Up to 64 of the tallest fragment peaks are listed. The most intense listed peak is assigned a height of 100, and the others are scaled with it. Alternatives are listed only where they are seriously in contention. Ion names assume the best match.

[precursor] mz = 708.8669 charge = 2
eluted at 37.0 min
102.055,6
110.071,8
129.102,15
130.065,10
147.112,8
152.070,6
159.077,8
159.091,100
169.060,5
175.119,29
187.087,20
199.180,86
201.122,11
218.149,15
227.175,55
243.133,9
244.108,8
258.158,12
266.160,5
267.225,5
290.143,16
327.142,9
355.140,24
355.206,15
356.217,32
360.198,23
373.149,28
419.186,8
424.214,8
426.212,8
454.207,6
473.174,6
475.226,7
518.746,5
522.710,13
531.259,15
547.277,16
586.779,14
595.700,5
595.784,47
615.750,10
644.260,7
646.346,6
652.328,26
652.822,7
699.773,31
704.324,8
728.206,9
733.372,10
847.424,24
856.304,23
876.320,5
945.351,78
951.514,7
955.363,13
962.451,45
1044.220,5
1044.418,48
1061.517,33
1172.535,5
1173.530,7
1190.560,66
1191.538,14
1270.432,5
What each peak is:
175.119,y1 +R
290.143,y2 +D
419.186,y3 +E
547.277,y4 +K
646.346,y5 +V
733.372,y6 +S
847.424,y7 +N
424.214,y7 2+
962.451,y8 +D
1061.517,y9 +V
531.259,y9 2+
1190.560,y10 +E
595.784,y10 2+
652.328,y11 2+ +I
227.175,b2 +II
356.217,b3 +E
1172.535,y10-H2O
1173.530,y10-NH3
586.779,y10-H2O 2+
199.180,a2
243.133,IE internal
102.055,imm. E
Possible peptides: {"IIEVDNSVKEDR": "99%"}
Mods: none | Molecular formula: C59H101N17O23 | Matched intensity: 46% | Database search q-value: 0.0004 | Observed mass: 1415.719 Da | Stretches of unproven order: none

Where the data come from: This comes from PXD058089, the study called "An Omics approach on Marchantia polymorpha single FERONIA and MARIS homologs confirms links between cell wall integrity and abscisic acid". organism=Marchantia polymorpha. Sample conditions: run type: fraction series; material: thallus with rhizoids; pooled conditions: Tak-1, Tak-2, Mpfer-1, Mpmri-1; extract: strong cation exchange fractionation; fraction: SCX fraction 5. Cleaved with trypsin. The spectra come from Q Exactive Plus, and fragmentation was by HCD.